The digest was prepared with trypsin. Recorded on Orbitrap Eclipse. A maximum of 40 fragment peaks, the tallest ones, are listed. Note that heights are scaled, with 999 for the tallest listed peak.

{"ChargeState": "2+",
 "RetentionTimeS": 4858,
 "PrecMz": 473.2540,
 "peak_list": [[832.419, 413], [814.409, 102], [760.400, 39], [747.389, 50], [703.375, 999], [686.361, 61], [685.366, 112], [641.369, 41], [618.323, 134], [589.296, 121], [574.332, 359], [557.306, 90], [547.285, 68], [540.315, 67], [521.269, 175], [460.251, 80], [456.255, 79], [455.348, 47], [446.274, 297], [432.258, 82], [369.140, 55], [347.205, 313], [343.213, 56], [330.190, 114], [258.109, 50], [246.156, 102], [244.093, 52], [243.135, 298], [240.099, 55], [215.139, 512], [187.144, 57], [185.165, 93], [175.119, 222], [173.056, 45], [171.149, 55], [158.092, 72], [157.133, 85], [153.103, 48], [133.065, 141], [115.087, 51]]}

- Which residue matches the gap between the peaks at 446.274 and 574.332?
  Peak-to-peak difference 128.058; matches glutamine (Q), residue mass 128.059.

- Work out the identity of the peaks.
  158.092 is y1-NH3, 175.119 is y1, 215.139 is a2, 240.099 is internal EQ-H2O, 243.135 is b2, 246.156 is y2, 258.109 is internal EQ, 347.205 is y3, 446.274 is y4, 557.306 is y5-NH3, 574.332 is y5, 685.366 is y6-H2O, 703.375 is y6, 814.409 is y7-H2O, 832.419 is y7

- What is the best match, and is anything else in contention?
  * LEEQVTAR | 0.99

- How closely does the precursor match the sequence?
  Error +0.8 ppm vs. calculated m/z 473.2536.

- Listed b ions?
  b2.